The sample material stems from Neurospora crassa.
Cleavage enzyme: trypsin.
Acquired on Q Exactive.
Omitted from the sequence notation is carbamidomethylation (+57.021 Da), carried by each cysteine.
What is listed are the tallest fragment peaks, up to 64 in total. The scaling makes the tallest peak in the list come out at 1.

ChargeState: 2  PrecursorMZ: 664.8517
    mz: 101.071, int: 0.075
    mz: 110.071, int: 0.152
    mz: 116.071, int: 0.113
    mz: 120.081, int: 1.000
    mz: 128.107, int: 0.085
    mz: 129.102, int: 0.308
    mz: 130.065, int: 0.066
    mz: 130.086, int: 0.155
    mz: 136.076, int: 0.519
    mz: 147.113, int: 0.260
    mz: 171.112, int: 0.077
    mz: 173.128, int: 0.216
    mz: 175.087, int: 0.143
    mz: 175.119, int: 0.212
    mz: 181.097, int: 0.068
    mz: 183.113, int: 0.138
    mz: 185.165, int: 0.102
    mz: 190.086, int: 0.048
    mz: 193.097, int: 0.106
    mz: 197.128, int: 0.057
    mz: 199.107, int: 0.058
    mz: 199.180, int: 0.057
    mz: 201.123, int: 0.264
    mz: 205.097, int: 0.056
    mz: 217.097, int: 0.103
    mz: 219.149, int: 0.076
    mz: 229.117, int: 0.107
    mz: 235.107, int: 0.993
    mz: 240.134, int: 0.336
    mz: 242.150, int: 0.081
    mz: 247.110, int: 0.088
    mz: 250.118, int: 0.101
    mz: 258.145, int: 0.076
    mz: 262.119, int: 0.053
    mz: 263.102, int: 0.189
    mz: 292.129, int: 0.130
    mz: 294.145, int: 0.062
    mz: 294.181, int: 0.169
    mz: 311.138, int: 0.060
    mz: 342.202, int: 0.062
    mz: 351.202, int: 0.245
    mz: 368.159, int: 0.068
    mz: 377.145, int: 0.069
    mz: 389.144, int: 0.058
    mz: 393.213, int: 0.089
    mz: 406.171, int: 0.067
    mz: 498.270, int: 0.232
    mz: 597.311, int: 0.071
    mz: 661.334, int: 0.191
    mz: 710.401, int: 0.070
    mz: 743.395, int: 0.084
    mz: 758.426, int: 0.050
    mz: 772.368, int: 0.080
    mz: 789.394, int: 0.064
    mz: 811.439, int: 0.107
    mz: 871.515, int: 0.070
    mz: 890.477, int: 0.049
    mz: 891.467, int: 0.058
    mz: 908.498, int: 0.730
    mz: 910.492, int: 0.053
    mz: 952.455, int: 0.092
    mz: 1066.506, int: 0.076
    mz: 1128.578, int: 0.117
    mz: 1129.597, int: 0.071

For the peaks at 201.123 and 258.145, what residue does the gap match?
Delta = 57.022; match: glycine (G) (residue mass 57.021).

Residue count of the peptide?
Length: 11 residues.

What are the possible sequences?
VTGYPTIQFFR (confidence 0.99)

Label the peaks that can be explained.
imm. Q	101.071
imm. F	120.081
imm. Y	136.076
int PT-CO	171.112
a2+	173.128
y1+	175.119
int PT-H2O	181.097
b2-H2O+	183.113
int PT	199.107
b2+	201.123
b3-H2O+	240.134
int IQ	242.150
b3+	258.145
y4+	597.311
y5+	710.401
y6+	811.439
y7-H2O+	890.477
y7-NH3+	891.467
y7+	908.498
y9+	1128.578

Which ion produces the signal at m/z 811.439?
Ion: y6+. m/z: 811.439. Corresponds to the last 6 residues (TIQFFR), charge 1+.